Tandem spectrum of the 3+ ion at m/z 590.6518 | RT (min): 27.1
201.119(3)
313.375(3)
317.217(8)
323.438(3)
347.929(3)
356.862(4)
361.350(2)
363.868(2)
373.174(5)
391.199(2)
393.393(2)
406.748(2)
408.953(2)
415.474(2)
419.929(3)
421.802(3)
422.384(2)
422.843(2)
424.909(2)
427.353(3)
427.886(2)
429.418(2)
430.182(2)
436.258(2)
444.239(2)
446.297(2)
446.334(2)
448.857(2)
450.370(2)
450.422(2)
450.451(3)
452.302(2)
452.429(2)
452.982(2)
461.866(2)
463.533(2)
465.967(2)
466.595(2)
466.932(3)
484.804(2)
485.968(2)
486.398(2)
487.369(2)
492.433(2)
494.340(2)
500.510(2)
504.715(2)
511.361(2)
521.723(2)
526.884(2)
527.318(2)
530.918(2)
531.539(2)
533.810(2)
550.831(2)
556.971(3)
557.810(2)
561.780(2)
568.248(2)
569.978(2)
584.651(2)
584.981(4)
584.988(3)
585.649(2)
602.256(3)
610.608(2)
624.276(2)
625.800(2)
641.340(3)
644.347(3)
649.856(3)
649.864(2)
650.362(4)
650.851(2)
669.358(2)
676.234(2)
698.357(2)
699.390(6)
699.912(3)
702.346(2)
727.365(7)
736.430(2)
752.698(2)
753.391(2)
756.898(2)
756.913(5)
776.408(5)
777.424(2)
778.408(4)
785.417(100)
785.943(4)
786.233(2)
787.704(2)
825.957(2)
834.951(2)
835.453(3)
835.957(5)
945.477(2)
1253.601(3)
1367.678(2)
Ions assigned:
* 317.217 = y(3)
* 406.748 = y(8)(2+)
* 484.804 = y(9)(2+)
* 649.856 = y(12)(2+)
* 699.390 = y(13)(2+)
* 756.898 = y(14)(2+)
* 785.417 = y(15)(2+)
* 834.951 = y(16)(2+)
* 556.971 = y(16)(3+)
* 201.119 = b(2)
* 373.174 = b(4)
* 727.365 = b(14)(2+)
* 527.318 = y(5)-H2O
* 641.340 = y(12)-NH3(2+)
* 776.408 = y(15)-H2O(2+)
* 825.957 = y(16)-H2O(2+)
* 584.651 = p-H2O(3+)
* 584.981 = p-NH3(3+)
* 584.988 = p-H2O(3+) 13C
* 650.362 = y(12)(2+) 13C
* 835.453 = y(16)(2+) 13C
* 835.957 = y(16)(2+) 13C2
Leading candidate: TVGDVNTDRPGLLDLKG
ID confidence: 0.99
PTMs: none; Formula: C75H128N22O27; Calculated mass: 1768.9319 Da; Mass error: +0.9 ppm; Matched intensity: 50%; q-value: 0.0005; Species: Mus musculus

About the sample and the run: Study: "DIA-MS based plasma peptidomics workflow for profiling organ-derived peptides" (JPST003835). Organism of origin: Mus musculus. The sample: material: plasma; extract: endogenous peptide extract. A protease was not used on the sample before the peptides were measured. Acquisition was done on timsTOF HT.